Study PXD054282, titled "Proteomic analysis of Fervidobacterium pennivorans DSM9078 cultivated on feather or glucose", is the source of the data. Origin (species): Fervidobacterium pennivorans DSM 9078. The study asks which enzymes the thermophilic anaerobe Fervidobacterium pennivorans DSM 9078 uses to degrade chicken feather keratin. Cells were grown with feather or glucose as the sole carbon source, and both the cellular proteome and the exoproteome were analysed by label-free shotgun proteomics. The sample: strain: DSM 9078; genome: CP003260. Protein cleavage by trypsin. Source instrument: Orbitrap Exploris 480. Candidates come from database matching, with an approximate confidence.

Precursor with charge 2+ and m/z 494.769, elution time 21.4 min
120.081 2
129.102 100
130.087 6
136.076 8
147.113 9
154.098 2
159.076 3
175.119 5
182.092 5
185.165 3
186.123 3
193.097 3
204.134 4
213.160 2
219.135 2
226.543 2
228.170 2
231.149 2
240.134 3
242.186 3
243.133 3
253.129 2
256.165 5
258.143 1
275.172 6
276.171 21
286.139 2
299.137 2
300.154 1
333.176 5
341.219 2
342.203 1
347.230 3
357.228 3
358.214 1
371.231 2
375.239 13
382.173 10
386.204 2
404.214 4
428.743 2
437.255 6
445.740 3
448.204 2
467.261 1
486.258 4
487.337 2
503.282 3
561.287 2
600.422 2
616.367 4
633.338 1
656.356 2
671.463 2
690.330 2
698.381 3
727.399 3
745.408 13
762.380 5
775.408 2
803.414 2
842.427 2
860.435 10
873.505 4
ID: KGLEIDGEK (0.90)
Molecular formula: C42H73N11O16
Explained intensity: 44%
Bonds covered: 7 of 8
From protein: Pseudouridine synthase family protein (Ferpe_0337, H9UAD5)
Location: 164-172
Neutral mass: 987.523 Da
Specificity: one end was not made by the enzyme
Assigned peaks: y1-H2O (129.102); y8 (860.435); y1 (147.113); y1-NH3 (130.087); y3 (333.176); prec-NH3^2 (486.258); b2 (186.123); y4 (448.204); y6 (690.330); y7 (803.414); b8 (842.427); b6 (656.356); y5 (561.287); y2-H2O (258.143)